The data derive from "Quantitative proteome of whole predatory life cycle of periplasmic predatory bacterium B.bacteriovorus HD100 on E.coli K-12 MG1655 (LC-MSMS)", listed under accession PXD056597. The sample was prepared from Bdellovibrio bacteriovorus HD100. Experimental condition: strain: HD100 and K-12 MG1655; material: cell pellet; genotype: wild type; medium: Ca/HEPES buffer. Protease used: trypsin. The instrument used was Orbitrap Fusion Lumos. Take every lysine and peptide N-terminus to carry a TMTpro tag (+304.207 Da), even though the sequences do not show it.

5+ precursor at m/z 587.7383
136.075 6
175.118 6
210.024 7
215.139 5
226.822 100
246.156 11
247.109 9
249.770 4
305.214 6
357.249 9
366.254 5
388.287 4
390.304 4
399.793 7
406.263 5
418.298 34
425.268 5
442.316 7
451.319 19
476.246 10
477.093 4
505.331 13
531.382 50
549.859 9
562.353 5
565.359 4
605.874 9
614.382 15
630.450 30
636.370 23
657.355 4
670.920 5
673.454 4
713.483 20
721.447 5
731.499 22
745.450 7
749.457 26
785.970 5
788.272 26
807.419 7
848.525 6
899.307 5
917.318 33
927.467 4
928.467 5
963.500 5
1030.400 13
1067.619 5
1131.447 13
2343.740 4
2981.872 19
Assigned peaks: y1 +K (451.32) | y2(2+) +K (442.32) | y4(2+) +NT (549.86) | y5(2+) +E (614.38) | y6(2+) +I (670.92) | y7(2+) +T (721.45) | y8(2+) +E (785.97) | b1 +T (406.26) | b2 +V (505.33) | b3 +M (636.37) | b4 +I (749.46) | b5 +V (848.53) | y5-17(2+) (605.87) | intact tag (305.21)
Leading candidate: TVMIVVSDSQETIENTKK (confidence 99%)
Chemical formula: C109[13C]21H223N25[15N]6O41S
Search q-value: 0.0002
Protein match: DNA binding HTH domain-containing protein (Bd1238, Q6MNL0)
Neutral mass: 2933.655 Da
Residues the ladder does not order: V6-Q10, N15-T16